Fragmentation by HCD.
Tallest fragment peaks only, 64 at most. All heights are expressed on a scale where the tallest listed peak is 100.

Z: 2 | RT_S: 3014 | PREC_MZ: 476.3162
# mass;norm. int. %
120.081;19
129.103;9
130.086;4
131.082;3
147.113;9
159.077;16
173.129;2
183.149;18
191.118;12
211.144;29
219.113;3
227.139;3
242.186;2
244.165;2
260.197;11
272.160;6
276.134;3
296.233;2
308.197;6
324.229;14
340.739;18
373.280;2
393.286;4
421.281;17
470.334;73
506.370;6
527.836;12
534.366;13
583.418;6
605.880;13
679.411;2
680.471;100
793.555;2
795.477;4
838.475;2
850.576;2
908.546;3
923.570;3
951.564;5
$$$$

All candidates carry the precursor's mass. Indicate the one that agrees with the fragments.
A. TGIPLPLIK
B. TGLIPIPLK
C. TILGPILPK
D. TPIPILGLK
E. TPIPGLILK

A. b and y ions matched: 11 for A, 9 for B, 4 for C, 3 for D and 4 for E.

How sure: 0.99
Fragment ions: 129.103: y1-H2O, 130.086: y1-NH3, 131.082: a2, 147.113: y1, 159.077: b2, 183.149: internal IP-CO, 211.144: internal IP, 242.186: y2-H2O, 244.165: a3, 260.197: y2, 272.160: b3, 308.197: internal PLP, 324.229: internal IPL, 340.739: y6++, 373.280: y3, 421.281: internal IPLP, 470.334: y4, 534.366: internal PLPLI, 583.418: y5, 680.471: y6, 793.555: y7, 850.576: y8